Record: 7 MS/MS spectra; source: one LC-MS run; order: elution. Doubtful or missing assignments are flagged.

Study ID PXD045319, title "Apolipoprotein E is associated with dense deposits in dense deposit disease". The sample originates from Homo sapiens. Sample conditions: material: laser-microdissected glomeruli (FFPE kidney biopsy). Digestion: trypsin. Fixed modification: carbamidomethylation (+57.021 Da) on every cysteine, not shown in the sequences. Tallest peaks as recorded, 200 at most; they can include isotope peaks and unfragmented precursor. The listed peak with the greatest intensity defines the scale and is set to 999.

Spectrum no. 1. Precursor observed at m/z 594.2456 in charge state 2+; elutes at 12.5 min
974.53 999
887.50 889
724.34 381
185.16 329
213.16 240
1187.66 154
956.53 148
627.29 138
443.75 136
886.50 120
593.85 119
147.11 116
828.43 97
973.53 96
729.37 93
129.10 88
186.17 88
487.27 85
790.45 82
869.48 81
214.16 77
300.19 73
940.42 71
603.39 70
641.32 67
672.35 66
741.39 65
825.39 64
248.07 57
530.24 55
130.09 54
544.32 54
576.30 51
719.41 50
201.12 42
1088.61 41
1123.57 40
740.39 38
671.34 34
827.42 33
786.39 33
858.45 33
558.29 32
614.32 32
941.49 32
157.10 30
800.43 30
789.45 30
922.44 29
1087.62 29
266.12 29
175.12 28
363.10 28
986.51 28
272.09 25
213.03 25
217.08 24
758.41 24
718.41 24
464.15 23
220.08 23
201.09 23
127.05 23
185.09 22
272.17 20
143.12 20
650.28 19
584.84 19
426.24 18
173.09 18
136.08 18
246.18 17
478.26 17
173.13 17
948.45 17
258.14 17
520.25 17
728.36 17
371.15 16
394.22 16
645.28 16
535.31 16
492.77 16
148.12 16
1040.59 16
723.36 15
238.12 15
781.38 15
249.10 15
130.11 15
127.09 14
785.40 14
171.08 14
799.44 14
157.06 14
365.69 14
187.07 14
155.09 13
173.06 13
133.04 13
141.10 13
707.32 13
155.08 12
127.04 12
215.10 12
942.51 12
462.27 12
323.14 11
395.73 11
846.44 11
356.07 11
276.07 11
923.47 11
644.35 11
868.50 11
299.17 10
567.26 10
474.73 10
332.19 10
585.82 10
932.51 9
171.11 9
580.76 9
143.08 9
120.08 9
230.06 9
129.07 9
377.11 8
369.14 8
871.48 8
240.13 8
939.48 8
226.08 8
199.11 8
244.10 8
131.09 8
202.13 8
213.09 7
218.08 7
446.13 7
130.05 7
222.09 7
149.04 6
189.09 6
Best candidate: no peptide assigned

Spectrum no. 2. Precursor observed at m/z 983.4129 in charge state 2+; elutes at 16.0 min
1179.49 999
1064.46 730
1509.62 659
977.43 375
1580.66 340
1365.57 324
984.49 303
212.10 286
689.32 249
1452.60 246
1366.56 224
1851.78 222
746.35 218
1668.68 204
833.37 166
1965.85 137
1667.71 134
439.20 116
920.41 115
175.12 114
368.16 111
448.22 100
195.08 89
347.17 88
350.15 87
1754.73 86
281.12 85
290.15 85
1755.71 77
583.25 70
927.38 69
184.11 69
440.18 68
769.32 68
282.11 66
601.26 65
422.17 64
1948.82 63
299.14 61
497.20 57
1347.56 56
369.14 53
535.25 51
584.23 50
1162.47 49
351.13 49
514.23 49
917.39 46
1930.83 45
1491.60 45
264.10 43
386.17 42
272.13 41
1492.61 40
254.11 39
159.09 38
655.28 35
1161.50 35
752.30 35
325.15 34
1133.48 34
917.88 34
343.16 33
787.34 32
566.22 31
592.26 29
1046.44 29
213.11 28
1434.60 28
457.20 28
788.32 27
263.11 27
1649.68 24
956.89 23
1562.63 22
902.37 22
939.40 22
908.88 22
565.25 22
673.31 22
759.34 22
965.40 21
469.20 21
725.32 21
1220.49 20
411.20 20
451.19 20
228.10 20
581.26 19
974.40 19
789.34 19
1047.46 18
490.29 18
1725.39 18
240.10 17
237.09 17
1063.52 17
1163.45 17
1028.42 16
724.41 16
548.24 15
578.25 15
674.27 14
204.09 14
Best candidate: NPSSAGSWN[+0.9840]SGSSGPGSTGN[+0.9840]R
Confidence in the match: 0.99
Mass error: +0.8 ppm | Protein match: Fibrinogen alpha chain (FGA, P02671)
Fragment matches: {"1179.49": "y13", "1064.46": "y12", "1509.62": "y16", "977.43": "y11", "1580.66": "y17", "1365.57": "y14", "212.10": "b2", "689.32": "y7", "1452.60": "y15", "1366.56": "y14 isotope", "1851.78": "y20", "746.35": "y8", "833.37": "y9", "1667.71": "y18", "439.20": "b5-H2O", "920.41": "y10", "175.12": "y1", "368.16": "b4-H2O", "448.22": "y4", "195.08": "b2-NH3", "347.17": "y3", "1754.73": "y19", "281.12": "b3-H2O", "290.15": "y2", "583.25": "b7-H2O", "184.11": "a2", "440.18": "b5-NH3", "769.32": "b8-H2O", "282.11": "b3-NH3", "601.26": "b7", "299.14": "b3", "497.20": "b6-NH3", "1347.56": "y14-H2O", "369.14": "b4-NH3", "535.25": "y5", "584.23": "b7-NH3", "1162.47": "y13-NH3", "514.23": "b6", "917.39": "y20-H2O++", "386.17": "b4", "159.09": "imm(W)", "917.88": "y20-NH3++", "343.16": "PSSA internal", "787.34": "b8", "592.26": "y6", "1046.44": "y12-H2O", "213.11": "b2 isotope", "1434.60": "y15-H2O", "1649.68": "y18-H2O", "902.37": "b9", "759.34": "a8", "1220.49": "b13", "1028.42": "b11-H2O"}

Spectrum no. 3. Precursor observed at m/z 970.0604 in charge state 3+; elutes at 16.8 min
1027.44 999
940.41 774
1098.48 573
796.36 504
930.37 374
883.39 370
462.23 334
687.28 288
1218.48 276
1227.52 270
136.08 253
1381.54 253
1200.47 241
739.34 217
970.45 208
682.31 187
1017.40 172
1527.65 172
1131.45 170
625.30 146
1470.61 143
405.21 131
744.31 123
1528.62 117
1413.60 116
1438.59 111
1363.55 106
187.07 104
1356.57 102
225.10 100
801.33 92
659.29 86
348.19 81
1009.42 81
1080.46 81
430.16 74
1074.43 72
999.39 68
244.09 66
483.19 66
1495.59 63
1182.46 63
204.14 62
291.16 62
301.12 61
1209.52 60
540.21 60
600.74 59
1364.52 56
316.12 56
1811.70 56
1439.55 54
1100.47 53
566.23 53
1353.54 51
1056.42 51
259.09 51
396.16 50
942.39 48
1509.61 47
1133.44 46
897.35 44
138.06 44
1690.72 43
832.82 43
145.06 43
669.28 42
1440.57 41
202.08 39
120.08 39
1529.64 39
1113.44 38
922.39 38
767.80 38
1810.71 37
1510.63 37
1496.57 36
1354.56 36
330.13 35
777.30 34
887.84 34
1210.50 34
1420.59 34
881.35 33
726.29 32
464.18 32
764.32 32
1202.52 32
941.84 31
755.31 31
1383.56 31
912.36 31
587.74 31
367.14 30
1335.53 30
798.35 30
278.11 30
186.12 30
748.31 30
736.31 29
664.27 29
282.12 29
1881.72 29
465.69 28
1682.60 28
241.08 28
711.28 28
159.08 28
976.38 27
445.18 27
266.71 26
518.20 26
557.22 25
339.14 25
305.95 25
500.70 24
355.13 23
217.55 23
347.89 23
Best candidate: SHGGGSGFGGESGGSYGGGEEASGSGGGYGGGSGK
Confidence in the match: 0.99
Mass error: +1.0 ppm | Protein match: Keratin, type I cytoskeletal 9 (KRT9, P35527)
Fragment matches: {"1027.44": "y13", "940.41": "y12", "1098.48": "y14", "796.36": "y10", "930.37": "b11", "883.39": "y11", "462.23": "y6", "687.28": "b8", "1218.48": "b15", "1227.52": "y15", "136.08": "imm(Y)", "1381.54": "b16", "1200.47": "b15-H2O", "739.34": "y9", "682.31": "y8", "1017.40": "b12", "1527.65": "y19", "1131.45": "b14", "625.30": "y7", "1470.61": "y18", "405.21": "y5", "744.31": "b9", "1413.60": "y17", "1438.59": "b17", "1363.55": "b16-H2O", "187.07": "GE internal", "1356.57": "y16", "225.10": "b2", "801.33": "b10", "659.29": "a8", "348.19": "y4", "1009.42": "y13-H2O", "1080.46": "y14-H2O", "1074.43": "b13", "999.39": "b12-H2O", "244.09": "GGE internal", "483.19": "b6", "1495.59": "b18", "204.14": "y2", "291.16": "y3", "301.12": "GGGE internal", "1209.52": "y15-H2O", "540.21": "b7", "600.74": "b15-H2O++", "1811.70": "b21 isotope", "566.23": "b14++", "1353.54": "a16", "1056.42": "b13-H2O", "259.09": "EE internal", "396.16": "b5", "1509.61": "y19-H2O", "1133.44": "b28-H2O++", "1690.72": "y20", "145.06": "GS internal", "669.28": "b8-H2O", "202.08": "GGS internal", "120.08": "imm(F)", "1113.44": "b14-H2O", "922.39": "y12-H2O", "767.80": "b19-H2O++", "1810.71": "b21", "330.13": "EEA internal", "1210.50": "y15-NH3", "726.29": "b9-H2O", "764.32": "y19++", "755.31": "y19-H2O++", "912.36": "b11-H2O", "278.11": "YGG internal", "186.12": "y2-H2O", "748.31": "b18++", "282.12": "b3", "1881.72": "b22", "465.69": "b11++", "241.08": "EE-H2O internal", "159.08": "AS internal", "557.22": "b14-H2O++", "339.14": "b4"}

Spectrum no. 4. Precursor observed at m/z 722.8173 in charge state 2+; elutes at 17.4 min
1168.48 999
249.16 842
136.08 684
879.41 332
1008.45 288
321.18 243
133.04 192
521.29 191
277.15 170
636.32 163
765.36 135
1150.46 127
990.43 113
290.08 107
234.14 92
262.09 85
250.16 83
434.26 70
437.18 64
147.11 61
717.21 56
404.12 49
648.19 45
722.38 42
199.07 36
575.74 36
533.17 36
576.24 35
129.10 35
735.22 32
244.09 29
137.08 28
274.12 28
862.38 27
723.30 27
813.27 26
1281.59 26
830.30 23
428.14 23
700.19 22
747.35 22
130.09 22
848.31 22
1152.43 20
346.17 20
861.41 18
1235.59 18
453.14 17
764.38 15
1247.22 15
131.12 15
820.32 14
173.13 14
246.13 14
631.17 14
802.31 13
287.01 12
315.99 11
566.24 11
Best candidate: YICENQ[+0.9840]DSISSK
Confidence in the match: 0.70
Competing matches: YICEN[+0.9840]QDSISSK 0.30
Positional isomers that this scan does not fully resolve.
Protein match: Albumin (ALB, P02768)
Fragment matches for the first candidate: {"1168.48": "y10", "249.16": "a2", "136.08": "imm(Y)", "879.41": "y8", "1008.45": "y9", "321.18": "y3", "133.04": "imm(C(cam))", "521.29": "y5", "277.15": "b2", "636.32": "y6", "765.36": "y7", "1150.46": "y10-H2O", "990.43": "y9-H2O", "290.08": "CE internal", "234.14": "y2", "262.09": "CE-CO internal", "250.16": "a2 isotope", "434.26": "y4", "437.18": "b3", "147.11": "y1", "404.12": "CEN internal", "575.74": "y10-H2O++", "533.17": "CENQ[+0.9840] internal", "576.24": "y10-NH3++", "129.10": "y1-H2O", "244.09": "EN internal", "137.08": "imm(Y) isotope", "274.12": "IC internal", "862.38": "y8-NH3", "747.35": "y7-H2O", "130.09": "y1-NH3", "246.13": "IC-CO internal"}

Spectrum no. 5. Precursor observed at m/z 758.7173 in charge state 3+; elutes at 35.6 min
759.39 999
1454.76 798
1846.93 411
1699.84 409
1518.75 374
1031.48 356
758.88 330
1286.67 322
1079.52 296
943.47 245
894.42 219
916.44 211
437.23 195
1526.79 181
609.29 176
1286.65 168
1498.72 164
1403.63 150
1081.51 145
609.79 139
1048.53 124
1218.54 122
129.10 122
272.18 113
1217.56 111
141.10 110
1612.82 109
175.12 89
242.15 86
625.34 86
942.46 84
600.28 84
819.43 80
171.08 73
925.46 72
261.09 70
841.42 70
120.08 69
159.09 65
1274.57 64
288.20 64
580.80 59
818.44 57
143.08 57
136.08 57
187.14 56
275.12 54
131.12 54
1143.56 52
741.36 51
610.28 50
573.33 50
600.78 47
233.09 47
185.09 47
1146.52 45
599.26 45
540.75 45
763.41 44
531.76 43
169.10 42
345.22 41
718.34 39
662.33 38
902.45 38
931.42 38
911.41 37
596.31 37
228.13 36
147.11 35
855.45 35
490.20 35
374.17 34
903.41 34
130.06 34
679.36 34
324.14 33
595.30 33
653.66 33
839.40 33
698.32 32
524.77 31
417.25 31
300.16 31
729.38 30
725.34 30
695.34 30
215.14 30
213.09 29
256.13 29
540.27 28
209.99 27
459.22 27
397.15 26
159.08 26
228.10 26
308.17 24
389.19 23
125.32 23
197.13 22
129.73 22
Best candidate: not identified

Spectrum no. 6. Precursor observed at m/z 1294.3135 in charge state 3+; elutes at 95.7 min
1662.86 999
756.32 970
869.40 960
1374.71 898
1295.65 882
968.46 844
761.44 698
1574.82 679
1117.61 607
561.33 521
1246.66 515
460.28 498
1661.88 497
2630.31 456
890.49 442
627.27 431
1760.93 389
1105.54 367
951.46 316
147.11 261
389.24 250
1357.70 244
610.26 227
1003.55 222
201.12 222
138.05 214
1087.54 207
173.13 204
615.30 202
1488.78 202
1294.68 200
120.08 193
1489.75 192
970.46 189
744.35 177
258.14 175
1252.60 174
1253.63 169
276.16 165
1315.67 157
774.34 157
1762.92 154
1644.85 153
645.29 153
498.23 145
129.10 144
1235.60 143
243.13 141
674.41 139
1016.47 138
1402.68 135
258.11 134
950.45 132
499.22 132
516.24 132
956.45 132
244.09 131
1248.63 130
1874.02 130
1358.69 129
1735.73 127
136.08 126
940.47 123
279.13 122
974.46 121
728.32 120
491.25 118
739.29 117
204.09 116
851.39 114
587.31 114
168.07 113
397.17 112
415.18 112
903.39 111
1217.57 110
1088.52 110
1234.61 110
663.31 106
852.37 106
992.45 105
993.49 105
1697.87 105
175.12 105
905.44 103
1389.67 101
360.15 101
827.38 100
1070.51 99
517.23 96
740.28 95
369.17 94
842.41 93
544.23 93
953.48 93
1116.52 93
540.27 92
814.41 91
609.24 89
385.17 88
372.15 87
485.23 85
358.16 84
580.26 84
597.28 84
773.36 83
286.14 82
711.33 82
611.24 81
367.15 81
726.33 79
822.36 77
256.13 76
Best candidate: SLEGN[+0.9840]LETFLFPGTENQELVSSLQENLESLTALEK
Confidence in the match: 0.95
Mass error: +0.9 ppm | Protein match: Nestin (NES, P48681)
Fragment matches: {"1374.71": "y12", "761.44": "y7", "1574.82": "y14", "1117.61": "y10", "561.33": "y5", "1246.66": "y11", "460.28": "y4", "1661.88": "y15", "890.49": "y8", "627.27": "PGTENQ internal", "1760.93": "y16", "1105.54": "b10", "147.11": "y1", "389.24": "y3", "1357.70": "y12-NH3", "1003.55": "y9", "201.12": "b2", "1087.54": "b10-H2O", "173.13": "a2", "615.30": "b6", "120.08": "imm(F)", "744.35": "b7", "258.14": "y2-H2O", "1252.60": "b11", "276.16": "y2", "1644.85": "y15-NH3", "129.10": "y1-H2O", "1235.60": "b11-NH3", "243.13": "LE internal", "674.41": "y6", "258.11": "QE internal", "499.22": "PGTEN internal", "244.09": "EN internal", "1874.02": "y17", "974.46": "b9-H2O", "491.25": "LETF internal", "415.18": "LEGN[+0.9840] internal", "1088.52": "b10-NH3", "1234.61": "b11-H2O", "992.45": "b9", "1389.67": "b13-NH3", "827.38": "b8-H2O", "369.17": "b4-H2O", "385.17": "PGTE internal", "372.15": "ENQ internal", "485.23": "NQEL internal", "358.16": "N[+0.9840]LE internal", "597.28": "b6-H2O", "286.14": "GN[+0.9840]L internal", "726.33": "b7-H2O", "256.13": "PGT internal"}

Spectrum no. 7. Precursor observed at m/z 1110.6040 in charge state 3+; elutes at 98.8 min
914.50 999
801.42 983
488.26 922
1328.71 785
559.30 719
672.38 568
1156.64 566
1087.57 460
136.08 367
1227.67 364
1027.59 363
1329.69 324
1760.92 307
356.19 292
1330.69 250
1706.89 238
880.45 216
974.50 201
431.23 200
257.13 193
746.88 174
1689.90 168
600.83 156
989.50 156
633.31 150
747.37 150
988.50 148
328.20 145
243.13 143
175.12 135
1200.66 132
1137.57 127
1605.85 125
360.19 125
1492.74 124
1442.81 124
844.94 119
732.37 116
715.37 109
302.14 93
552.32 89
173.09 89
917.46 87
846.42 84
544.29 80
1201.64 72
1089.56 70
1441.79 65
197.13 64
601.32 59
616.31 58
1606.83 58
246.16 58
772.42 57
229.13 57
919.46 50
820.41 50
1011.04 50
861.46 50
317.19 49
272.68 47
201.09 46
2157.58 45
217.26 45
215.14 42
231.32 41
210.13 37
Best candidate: FAGASIKIAPAEGPDVSERMVIITGPPEAQFK selected as M+3
Confidence in the match: 0.35
Competing matches: PLFAGLSDISISQDIPVEGEITIPM[+15.9949]RSRIR selected as M+3 0.20
The evidence is split between these peptides.
Fragment matches for the first candidate: {"1156.64": "b12", "1087.57": "y10", "1227.67": "b24++", "1027.59": "b11", "974.50": "y9", "600.83": "y11++", "1200.66": "y11", "360.19": "y6++", "544.29": "y10++"}